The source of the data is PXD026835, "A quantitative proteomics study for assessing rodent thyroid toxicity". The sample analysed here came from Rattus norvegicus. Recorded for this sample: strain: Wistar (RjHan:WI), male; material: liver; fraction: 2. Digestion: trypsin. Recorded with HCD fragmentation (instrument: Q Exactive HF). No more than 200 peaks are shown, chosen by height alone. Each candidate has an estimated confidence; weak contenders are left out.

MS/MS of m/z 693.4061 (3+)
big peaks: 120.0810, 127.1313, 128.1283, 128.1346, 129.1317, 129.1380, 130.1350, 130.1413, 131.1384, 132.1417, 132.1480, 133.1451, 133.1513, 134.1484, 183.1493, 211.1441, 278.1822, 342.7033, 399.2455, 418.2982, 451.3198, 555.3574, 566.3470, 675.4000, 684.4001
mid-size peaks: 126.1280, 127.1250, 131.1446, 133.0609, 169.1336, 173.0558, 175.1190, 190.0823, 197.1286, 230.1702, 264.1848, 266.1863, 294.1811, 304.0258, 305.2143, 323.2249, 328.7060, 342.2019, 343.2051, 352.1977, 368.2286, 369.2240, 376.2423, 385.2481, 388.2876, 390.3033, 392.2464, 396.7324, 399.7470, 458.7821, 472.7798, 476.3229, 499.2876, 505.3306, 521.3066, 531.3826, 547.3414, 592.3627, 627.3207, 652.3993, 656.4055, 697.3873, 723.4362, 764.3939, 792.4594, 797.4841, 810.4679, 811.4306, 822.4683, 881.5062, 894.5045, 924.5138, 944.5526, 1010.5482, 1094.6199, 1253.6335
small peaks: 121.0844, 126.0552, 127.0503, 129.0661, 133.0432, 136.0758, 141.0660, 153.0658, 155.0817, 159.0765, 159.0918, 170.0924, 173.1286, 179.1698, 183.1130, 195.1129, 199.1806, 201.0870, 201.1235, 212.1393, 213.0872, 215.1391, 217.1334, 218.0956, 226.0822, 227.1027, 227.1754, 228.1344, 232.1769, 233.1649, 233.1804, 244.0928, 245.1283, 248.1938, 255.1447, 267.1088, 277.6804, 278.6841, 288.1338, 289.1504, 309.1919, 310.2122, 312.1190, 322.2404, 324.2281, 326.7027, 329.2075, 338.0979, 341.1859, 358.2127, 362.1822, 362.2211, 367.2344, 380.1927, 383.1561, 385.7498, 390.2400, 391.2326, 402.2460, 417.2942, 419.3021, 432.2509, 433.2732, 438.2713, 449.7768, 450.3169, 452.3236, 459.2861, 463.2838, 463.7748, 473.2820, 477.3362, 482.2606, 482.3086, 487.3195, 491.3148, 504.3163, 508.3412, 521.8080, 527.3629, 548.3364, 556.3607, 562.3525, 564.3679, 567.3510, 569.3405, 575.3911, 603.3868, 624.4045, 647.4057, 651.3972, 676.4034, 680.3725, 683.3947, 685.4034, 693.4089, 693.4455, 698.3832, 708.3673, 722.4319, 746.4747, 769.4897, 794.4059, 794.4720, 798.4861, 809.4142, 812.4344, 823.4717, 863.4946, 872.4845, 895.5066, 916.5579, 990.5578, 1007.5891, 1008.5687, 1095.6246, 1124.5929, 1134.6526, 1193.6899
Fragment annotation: 342.7033 = b3++, 418.2982 = b1, 120.0810 = imm. F, 399.2455 = b4++, 129.1317 = reporter ion, 278.1822 = b2++, 128.1346 = reporter ion, 183.1493 = int(PL-CO), 129.1380 = reporter ion, 211.1441 = int(PL), 130.1413 = reporter ion, 451.3198 = y1, 130.1350 = reporter ion, 134.1484 = reporter ion, 684.4001 = b3, 132.1480 = reporter ion, 128.1283 = reporter ion, 133.1513 = reporter ion, 133.1451 = reporter ion, 132.1417 = reporter ion, 555.3574 = b2, 127.1313 = reporter ion, 131.1384 = reporter ion, 566.3470 = y2, 126.1280 = reporter ion, 305.2143 = cleaved tag, 797.4841 = b4, 131.1446 = reporter ion, 127.1250 = reporter ion, 390.3033 = a1, 343.2051 = b3++ iso1, 472.7798 = b5++, 811.4306 = y4, 697.3873 = y3, 944.5526 = b5, 399.7470 = b4++ iso1, 521.3066 = b6++, 656.4055 = a3, 924.5138 = y5, 685.4034 = b3 iso1, 245.1283 = int(FP), 278.6841 = b2++ iso1, 463.7748 = b5-H2O++, 527.3629 = a2, 390.2400 = b4-H2O++, 916.5579 = a5, 324.2281 = int(PLL), 473.2820 = b5++ iso1, 419.3021 = b1 iso1, 228.1344 = int(LN), 769.4897 = a4, 362.1822 = int(HEL-H2O), 798.4861 = b4 iso1, 438.2713 = int(PLLN), 217.1334 = int(FP-CO), 452.3236 = y1 iso1, 794.4059 = y4-NH3, 267.1088 = int(HE), 121.0844 = imm. F iso1, 380.1927 = int(HEL), 556.3607 = b2 iso1, 521.8080 = b6++ iso1, 358.2127 = int(LFP), 199.1806 = int(LL-CO), 567.3510 = y2 iso1, 548.3364 = y2-H2O, 1134.6526 = y7, 812.4344 = y4 iso1, 227.1754 = int(LL)
Best hit: (+304.21)-IHELFPLLNMDK(+304.21)
Estimated confidence: very high, 99%
Close rivals: none close
Mods: a TMTpro tag on the N-terminus and a TMTpro tag on K12 | Formula: C84[13C]14H158N18[15N]4O24S | Monoisotopic mass: 2077.1891 Da | Mass error: +3.5 ppm | Matched intensity: 66% | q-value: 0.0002 | Species: Rattus norvegicus | Order not fixed by the main ion series: none